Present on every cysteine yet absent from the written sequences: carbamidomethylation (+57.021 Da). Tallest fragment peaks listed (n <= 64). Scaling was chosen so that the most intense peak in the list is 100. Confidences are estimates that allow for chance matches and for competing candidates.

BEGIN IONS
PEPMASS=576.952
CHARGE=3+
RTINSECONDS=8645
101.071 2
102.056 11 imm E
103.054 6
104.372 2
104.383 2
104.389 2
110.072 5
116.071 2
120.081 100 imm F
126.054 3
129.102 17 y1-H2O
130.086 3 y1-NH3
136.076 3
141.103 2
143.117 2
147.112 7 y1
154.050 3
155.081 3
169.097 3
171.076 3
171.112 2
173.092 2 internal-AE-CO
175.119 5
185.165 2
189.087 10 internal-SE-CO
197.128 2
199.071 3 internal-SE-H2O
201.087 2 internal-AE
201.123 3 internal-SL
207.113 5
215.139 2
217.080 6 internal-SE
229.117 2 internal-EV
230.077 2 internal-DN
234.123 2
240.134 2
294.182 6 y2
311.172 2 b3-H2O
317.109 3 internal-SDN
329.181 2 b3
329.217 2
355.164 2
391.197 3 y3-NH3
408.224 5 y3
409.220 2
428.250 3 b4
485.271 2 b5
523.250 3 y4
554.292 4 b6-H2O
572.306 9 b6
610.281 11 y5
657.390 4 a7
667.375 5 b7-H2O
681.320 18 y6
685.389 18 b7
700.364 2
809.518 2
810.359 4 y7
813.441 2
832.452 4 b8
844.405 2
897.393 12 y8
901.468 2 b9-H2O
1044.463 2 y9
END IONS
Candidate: KAEVGSLFSEASDNFK - 0.99
Modifications: none; Monoisotopic mass: 1727.8366 Da; Protein: N-acetyl-gamma-glutamyl-phosphate reductase (argC, Q7WFC5); Protein's organism: Bordetella bronchiseptica

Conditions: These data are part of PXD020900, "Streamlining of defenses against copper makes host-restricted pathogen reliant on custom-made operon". Sample source (organism): Bordetella bronchiseptica. Cleaved with trypsin. Data acquired on Q Exactive.